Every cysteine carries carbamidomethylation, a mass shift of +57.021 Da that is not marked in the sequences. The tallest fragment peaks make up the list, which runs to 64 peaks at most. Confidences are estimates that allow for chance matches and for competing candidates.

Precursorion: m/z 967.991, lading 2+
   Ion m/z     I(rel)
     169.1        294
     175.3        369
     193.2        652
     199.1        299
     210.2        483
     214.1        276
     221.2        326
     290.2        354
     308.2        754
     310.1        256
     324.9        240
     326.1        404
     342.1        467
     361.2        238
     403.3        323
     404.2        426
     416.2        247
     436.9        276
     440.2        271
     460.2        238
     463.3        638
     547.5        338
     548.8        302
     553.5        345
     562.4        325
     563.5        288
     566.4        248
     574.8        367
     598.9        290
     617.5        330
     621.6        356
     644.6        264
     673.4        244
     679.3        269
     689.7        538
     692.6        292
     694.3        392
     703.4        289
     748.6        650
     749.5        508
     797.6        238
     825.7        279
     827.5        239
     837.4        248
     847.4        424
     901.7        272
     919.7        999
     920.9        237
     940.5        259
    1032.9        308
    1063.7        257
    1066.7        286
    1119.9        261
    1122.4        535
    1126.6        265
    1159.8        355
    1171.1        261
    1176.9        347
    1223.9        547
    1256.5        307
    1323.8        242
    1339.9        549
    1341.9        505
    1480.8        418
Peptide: VNQIGSLTESM[Oxidation]DAIELAK - 99%
Modified residues: oxidation on M11
Bonds covered: 7 of 17
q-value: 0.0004
Protein: Enolase (eno, Q9RR60)
Position in protein: 336-353
Protein's organism: Deinococcus radiodurans
Measured neutral mass: 1933.967 Da
Stretches of unproven order: V1-N2, G5-L7, E9-D12, A13-I14, E15-K18
Assignments:
ion	m/z
b2	214.1
b3	342.1
y4	460.2
y6	644.6
b7-H2O	694.3
y13-H2O++	703.4
y15++	797.6
y10	1122.4
y11	1223.9
y14	1480.8

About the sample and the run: The sample was digested using trypsin. Fragmentation = HCD. The fragment scans are low resolution (about ±0.5 m/z).